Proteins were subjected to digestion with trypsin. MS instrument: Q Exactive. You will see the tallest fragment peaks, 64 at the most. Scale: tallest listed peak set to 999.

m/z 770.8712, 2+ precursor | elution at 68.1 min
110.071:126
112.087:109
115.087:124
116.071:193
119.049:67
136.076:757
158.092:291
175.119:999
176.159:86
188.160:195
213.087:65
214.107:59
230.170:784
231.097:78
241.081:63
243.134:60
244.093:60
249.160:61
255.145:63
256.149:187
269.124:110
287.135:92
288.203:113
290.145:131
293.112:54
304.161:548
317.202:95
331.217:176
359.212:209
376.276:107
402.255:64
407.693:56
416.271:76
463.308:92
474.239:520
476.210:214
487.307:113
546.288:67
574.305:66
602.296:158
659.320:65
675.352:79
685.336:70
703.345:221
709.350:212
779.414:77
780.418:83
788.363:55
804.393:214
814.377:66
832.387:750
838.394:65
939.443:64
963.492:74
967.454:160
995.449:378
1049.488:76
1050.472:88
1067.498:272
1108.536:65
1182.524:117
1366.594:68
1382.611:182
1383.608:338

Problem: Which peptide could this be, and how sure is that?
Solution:
1) [TMT6plex]-EDQTEYLEER (very strong, 99%)

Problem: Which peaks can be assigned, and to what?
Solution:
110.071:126 none
112.087:109 immonium R-NH3
115.087:124 none
116.071:193 none
119.049:67 none
136.076:757 immonium Y
158.092:291 y1-NH3
175.119:999 y1
176.159:86 none
188.160:195 none
213.087:65 internal TE-H2O
214.107:59 none
230.170:784 whole tag
231.097:78 internal TE
241.081:63 none
243.134:60 internal LE
244.093:60 internal DQ
249.160:61 none
255.145:63 none
256.149:187 none
269.124:110 none
287.135:92 y2-NH3
288.203:113 none
290.145:131 none
293.112:54 internal EY
304.161:548 y2
317.202:95 none
331.217:176 a1
359.212:209 b1
376.276:107 none
402.255:64 none
407.693:56 none
416.271:76 none
463.308:92 none
474.239:520 b2
476.210:214 none
487.307:113 none
546.288:67 y4
574.305:66 a3
602.296:158 b3
659.320:65 none
675.352:79 a4
685.336:70 b4-H2O
703.345:221 b4
709.350:212 y5
779.414:77 none
780.418:83 none
788.363:55 none
804.393:214 a5
814.377:66 b5-H2O
832.387:750 b5
838.394:65 y6
939.443:64 y7
963.492:74 none
967.454:160 a6
995.449:378 b6
1049.488:76 y8-H2O
1050.472:88 y8-NH3
1067.498:272 y8
1108.536:65 b7
1182.524:117 y9
1366.594:68 none
1382.611:182 none
1383.608:338 none